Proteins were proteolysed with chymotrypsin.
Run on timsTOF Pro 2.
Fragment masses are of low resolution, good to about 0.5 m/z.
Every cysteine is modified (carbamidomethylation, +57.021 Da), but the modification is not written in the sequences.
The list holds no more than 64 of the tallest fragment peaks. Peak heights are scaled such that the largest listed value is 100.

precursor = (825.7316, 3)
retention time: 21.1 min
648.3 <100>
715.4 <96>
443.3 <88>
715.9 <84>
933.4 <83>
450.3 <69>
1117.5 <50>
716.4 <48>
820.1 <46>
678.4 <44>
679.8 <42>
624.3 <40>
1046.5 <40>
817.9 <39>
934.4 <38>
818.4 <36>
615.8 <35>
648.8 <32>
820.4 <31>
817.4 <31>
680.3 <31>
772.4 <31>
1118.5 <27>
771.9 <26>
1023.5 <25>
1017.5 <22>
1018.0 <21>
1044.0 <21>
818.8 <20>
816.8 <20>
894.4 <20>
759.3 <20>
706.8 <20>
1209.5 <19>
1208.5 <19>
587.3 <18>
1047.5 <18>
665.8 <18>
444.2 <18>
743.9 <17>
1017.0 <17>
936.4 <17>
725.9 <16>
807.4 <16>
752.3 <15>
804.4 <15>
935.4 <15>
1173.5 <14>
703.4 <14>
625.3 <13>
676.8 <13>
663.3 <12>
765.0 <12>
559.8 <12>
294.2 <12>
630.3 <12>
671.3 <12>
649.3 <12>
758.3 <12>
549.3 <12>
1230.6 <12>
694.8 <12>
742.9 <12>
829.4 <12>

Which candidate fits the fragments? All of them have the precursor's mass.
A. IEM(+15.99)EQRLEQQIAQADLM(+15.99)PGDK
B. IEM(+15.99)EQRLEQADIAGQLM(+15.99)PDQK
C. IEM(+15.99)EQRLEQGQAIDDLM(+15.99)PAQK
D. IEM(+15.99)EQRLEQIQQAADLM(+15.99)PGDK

Answer: C
Looking at matched b and y ions, we get 8 for A, 8 for B, 17 for C and 9 for D.

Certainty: 99%
Annotation:
b12(2+) 715.4
y4 443.3
y8 933.4
y10 1117.5
prec-18(3+) 820.1
b11(2+) 679.8
y9 1046.5
y8 iso1 934.4
y7 818.4
b10(2+) 615.8
y10 iso1 1118.5
y18(2+) 1044.0
b9(2+) 587.3
y9 iso1 1047.5
y4 iso1 444.2
b17(2+) 1017.0
b9 1173.5
y6 703.4
b10 1230.6
b14(2+) 829.4